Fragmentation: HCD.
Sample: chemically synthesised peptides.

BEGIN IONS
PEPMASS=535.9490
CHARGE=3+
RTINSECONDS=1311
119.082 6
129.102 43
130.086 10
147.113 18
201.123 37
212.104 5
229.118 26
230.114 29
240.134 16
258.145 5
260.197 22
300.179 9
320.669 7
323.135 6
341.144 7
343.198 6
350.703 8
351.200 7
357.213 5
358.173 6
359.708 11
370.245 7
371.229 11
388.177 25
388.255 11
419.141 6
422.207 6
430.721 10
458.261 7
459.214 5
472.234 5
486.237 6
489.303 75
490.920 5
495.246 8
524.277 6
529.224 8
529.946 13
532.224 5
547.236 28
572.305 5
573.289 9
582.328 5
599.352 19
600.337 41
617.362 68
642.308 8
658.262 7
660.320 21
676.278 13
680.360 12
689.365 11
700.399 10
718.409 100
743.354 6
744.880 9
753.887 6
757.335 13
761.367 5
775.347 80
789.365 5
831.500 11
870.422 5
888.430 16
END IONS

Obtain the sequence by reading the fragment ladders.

Precursor record: m/z 535.9490 | charge 3+ | neutral mass 1604.825 Da.

y series, read from the C-terminus, starting from water plus a proton (19.018):
y1 147.113: +128.095 = K
y2 260.197: +113.084 = L/I
y3 388.255: +128.058 = Q
y4 489.303: +101.048 = T
y5 617.362: +128.059 = Q
y6 718.409: +101.047 = T
y7 831.500: +113.091 = L/I
Step from the last y ion to MH+: 774.33 = a gap, not read here

Take a proton (1.007) as the start and read the b series from the N-terminus:
b2 229.118: +228.111 = a mass that would fit D + L/I, or E + V, or M + P
b3 357.213: +128.095 = K
b4 458.261: +101.048 = T
b5 573.289: +115.028 = D
b6 660.320: +87.031 = S
b7 775.347: +115.027 = D
b8 888.430: +113.083 = L/I

What the steps support is (228.111 Da)KTDSDLTQTQLK; they leave the rest open. L stands for leucine or isoleucine, which have the same mass.

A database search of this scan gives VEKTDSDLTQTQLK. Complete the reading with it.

Gap 228.111 -> VE (228.111)
The peptide's calculated mass is 1604.826 Da.

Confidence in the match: 99%
Fragment ions:
| m/z | ion |
|---|---|
| 718.409 | y6+ |
| 775.347 | b7+ |
| 489.303 | y4+ |
| 617.362 | y5+ |
| 129.102 | y1-H2O+ |
| 600.337 | y5-NH3+ |
| 201.123 | a2+ |
| 230.114 | int. TQ |
| 229.118 | b2+ |
| 388.177 | b7++ |
| 260.197 | y2+ |
| 660.320 | b6+ |
| 599.352 | y5-H2O+ |
| 147.113 | y1+ |
| 240.134 | int. EK-H2O |
| 888.430 | b8+ |
| 529.946 | prec-H2O+++ |
| 757.335 | b7-H2O+ |
| 680.360 | y12-H2O++ |
| 689.365 | y12++ |
| 388.255 | y3+ |
| 371.229 | y3-NH3+ |
| 359.708 | y6++ |
| 831.500 | y7+ |
| 700.399 | y6-H2O+ |
| 130.086 | y1-NH3+ |
| 573.289 | b5+ |
| 744.880 | y13-H2O++ |
| 300.179 | y5-H2O++ |
| 495.246 | b9++ |
| 350.703 | y6-H2O++ |
| 642.308 | b6-H2O+ |
| 370.245 | y3-H2O+ |
| 458.261 | b4+ |
| 343.198 | int. LTQ |
| 486.237 | b9-H2O++ |
| 753.887 | y13++ |
| 358.173 | int. QTQ |
| 419.141 | int. TDSD |
| 870.422 | b8-H2O+ |
| 212.104 | int. TQ-H2O |
| 258.145 | int. EK |
| 357.213 | b3+ |